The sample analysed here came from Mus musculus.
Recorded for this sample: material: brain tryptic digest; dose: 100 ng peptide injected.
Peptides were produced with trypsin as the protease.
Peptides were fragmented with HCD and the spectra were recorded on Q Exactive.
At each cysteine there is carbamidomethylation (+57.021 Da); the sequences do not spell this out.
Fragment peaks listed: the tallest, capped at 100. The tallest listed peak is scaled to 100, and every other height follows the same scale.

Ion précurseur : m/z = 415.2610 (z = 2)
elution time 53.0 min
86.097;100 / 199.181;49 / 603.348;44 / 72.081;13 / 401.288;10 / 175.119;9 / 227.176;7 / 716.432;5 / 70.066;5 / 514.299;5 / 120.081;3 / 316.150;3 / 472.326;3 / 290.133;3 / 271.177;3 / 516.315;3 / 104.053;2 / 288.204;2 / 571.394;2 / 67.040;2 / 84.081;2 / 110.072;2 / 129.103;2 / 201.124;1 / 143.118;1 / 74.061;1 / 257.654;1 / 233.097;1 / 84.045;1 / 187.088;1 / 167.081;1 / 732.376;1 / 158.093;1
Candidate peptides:
* LISDIIR | 60%
* IISDLIR | 35%
I/L variants: identical fragment masses.
Annotation (best match): 175.119 (y1); 288.204 (y2); 401.288 (y3); 516.315 (y4); 603.348 (y5); 716.432 (y6); 227.176 (b2); 158.093 (y1-NH3); 271.177 (y2-NH3); 199.181 (a2); 201.124 (internal IS); 316.150 (internal ISD); 86.097 (imm. L/I)